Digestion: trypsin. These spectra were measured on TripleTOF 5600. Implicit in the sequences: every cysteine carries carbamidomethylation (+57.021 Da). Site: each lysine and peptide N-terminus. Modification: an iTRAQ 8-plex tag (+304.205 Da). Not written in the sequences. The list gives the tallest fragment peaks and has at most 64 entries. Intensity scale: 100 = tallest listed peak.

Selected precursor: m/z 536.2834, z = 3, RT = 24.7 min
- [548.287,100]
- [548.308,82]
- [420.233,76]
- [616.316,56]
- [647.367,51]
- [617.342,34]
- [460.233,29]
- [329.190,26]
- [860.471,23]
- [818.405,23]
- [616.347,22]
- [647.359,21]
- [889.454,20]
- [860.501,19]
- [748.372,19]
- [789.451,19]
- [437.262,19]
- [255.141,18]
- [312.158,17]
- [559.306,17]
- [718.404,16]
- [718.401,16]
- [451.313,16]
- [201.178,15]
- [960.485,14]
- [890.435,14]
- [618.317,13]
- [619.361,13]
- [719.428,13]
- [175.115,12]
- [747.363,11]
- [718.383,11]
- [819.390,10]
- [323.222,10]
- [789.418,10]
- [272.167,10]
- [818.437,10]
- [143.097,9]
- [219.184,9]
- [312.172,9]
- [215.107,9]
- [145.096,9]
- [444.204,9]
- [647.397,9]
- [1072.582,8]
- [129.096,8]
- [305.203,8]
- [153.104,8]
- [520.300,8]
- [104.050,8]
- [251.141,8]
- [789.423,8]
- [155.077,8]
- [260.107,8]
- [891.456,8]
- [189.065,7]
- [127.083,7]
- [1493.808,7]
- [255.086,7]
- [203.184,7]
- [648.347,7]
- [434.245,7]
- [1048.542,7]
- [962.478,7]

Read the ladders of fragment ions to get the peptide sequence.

From precursor m/z 536.2834 and charge 3+, the neutral mass comes to 1605.828 Da.

y ions in order from the C-terminus, measured from water plus a proton (19.018):
y2 272.167: +253.149 = perhaps P + R (order unknown)
y3 329.190: +57.023 = G
y4 460.233: +131.043 = M
y5 559.306: +99.073 = V
y6 616.316: +57.010 = G
y7 747.363: +131.047 = M
y8 818.405: +71.042 = A
y9 889.454: +71.049 = A
y10 960.485: +71.031 = A
Mass difference, last y ion to MH+: 646.35 = a gap of unknown composition

Stepping through the b ions from the N-terminus, beginning from a proton (1.007):
b1 420.233: +419.226 = D with the terminal +304.21
b2 548.308: +128.075 = Q
b3 647.367: +99.059 = V
b4 718.404: +71.037 = A
b5 789.451: +71.047 = A
b6 860.471: +71.020 = A
b8 1048.542: +188.071 = perhaps G + M, or S + T (order unknown)

Result: DQVAAAMGVMG<gap 253.149>, incomplete where a mass is shown.

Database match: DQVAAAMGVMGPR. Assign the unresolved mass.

Gap 253.149 -> PR (253.154)
The peptide's calculated mass is 1605.827 Da.

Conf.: 99%
Identified fragments:
104.050 imm. M
255.141 y2-NH3
260.107 int. AMG
272.167 y2
312.172 y3-NH3
329.190 y3
420.233 b1
460.233 y4
520.300 a2
548.308 b2
559.306 y5
616.316 y6
619.361 a3
647.367 b3
718.404 b4
747.363 y7
789.451 b5
818.405 y8
860.471 b6
889.454 y9
960.485 y10
1048.542 b8